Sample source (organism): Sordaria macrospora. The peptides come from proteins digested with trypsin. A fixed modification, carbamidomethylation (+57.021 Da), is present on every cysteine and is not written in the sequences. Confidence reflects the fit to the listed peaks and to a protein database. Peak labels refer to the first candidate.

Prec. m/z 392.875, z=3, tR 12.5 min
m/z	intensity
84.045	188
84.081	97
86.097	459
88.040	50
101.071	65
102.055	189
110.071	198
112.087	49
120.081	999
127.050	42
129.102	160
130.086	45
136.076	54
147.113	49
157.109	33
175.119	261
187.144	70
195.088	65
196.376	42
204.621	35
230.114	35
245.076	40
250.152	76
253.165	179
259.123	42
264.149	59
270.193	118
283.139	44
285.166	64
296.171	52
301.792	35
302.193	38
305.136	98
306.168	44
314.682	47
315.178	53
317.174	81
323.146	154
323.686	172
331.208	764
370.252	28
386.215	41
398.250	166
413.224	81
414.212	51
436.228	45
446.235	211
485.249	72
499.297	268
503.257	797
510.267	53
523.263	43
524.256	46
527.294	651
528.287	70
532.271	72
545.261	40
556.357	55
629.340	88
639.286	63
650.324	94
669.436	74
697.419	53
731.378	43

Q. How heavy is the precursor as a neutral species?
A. 1175.603 Da. Working: subtract the proton mass 1.00728 from the m/z, then multiply by 3.

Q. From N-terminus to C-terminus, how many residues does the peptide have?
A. It contains 10 residues.

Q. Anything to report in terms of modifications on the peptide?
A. Nope.

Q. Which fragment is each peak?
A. y1 +R at 175.119, y3 +GV at 331.208, y4 +D at 446.235, y5 +G at 503.257, y6 +F at 650.324, y9++ +RQE at 532.271, b2 +LR at 270.193, b3 +Q at 398.250, b4 +E at 527.294, b4++ at 264.149, b6 +FG at 731.378, y1-H2O at 157.109, y5-H2O at 485.249, y9-H2O++ at 523.263, b2-NH3 at 253.165, b4-NH3 at 510.267, a3 at 370.252, a4 at 499.297, internal RQ at 285.166, internal RQE at 414.212, immonium E-H2O at 84.045, immonium L/I at 86.097, immonium D at 88.040, immonium Q at 101.071, immonium E at 102.055, immonium R-NH3 at 112.087, immonium F at 120.081

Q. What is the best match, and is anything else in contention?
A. LRQEFGDGVR (99%)

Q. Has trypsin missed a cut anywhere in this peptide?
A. 1 found, after R2.

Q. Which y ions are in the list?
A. y1, y3, y4, y5, y6 and y9.

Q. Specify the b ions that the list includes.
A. b2, b3, b4 and b6.

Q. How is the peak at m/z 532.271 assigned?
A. m/z: 532.271 | Ion: y9++ | Description: the last 9 residues (RQEFGDGVR), charge 2+